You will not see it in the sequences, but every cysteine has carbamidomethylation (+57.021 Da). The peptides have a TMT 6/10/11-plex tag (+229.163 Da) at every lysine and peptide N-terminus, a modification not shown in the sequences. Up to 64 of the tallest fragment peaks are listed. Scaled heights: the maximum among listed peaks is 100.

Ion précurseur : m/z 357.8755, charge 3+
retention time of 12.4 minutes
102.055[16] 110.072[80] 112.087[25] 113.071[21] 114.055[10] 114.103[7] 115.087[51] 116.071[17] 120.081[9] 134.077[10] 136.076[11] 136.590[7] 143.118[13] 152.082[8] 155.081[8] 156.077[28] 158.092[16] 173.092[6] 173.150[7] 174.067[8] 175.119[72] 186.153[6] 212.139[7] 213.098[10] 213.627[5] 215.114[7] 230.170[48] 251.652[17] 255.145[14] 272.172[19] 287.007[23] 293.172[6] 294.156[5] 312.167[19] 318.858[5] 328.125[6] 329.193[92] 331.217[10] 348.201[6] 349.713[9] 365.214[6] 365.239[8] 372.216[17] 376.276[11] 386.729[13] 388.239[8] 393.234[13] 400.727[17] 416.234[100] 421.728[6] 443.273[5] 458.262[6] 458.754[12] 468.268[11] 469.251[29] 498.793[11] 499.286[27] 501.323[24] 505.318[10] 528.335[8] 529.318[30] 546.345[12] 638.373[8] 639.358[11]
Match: QGQSLGPR, probability 98%
Mods: only the fixed ones; Molecular formula: C42[13C]4H79N14[15N]O14; Precursor error: +1.0 ppm; Intensity explained: 28%; Bond coverage: 3 of 7; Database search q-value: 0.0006; Protein match: Polyglutamylase complex subunit TTLL1 (TTLL1, O95922); Species: Homo sapiens; Observed mass: 1070.605 Da; Order taken from the database: Q1-L5
Ion assignments:
112.087  immonium R-NH3
136.590  y2++
158.092  y1-NH3
175.119  y1
230.170  intact tag
255.145  y2-NH3
272.172  y2
312.167  y3-NH3
329.193  y3
639.358  y6-H2O

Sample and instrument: The origin of the sample is Homo sapiens. Experimental condition: run type: fraction series; material: corneal stroma tissue (surgical lenticule); clinical group: myopia; tmt channels: low myopia (3 pools) and high myopia (3 pools); fraction: fraction 2. The protease here was trypsin. MS/MS on Q Exactive, fragmentation by HCD.